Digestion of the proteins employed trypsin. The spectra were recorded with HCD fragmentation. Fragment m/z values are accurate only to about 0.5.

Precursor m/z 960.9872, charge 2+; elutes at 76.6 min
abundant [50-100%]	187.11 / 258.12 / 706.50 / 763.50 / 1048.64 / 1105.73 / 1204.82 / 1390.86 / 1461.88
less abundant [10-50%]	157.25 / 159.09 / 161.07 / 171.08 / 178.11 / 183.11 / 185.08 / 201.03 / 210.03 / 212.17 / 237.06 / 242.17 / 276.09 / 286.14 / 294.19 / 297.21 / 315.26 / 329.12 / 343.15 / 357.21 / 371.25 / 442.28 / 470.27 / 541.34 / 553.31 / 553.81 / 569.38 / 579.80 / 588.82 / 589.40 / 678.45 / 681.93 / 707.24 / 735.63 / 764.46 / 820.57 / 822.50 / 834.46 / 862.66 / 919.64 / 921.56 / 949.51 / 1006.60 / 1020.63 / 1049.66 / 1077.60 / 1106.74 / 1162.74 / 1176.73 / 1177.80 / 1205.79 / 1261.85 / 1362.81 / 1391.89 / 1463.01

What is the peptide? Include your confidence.
1. VGEAIVHGVGEGVGEALGEAA - confident

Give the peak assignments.
157.25 b2+, 161.07 y2+, 286.14 b3+, 357.21 b4+, 470.27 b5+, 569.38 b6+, 678.45 a7+, 706.50 b7+, 735.63 a8+, 763.50 b8+, 764.46 b8+ isotope, 862.66 b9+, 919.64 b10+, 1048.64 b11+, 1049.66 b11+ isotope, 1105.73 b12+, 1106.74 b12+ isotope, 1204.82 b13+, 1205.79 b13+ isotope, 1261.85 b14+, 1362.81 a15+, 1390.86 b15+, 1391.89 b15+ isotope, 1461.88 b16+, 1463.01 b16+ isotope

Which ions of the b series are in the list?
b2, b3, b4, b5, b6, b7, b8, b9, b10, b11, b12, b13, b14, b15 and b16.

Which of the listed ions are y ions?
y2.

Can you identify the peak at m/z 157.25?
The m/z 157.25 peak is b2+, meaning the first 2 residues (VG), charge 1+.

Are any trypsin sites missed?
Missed sites: 0.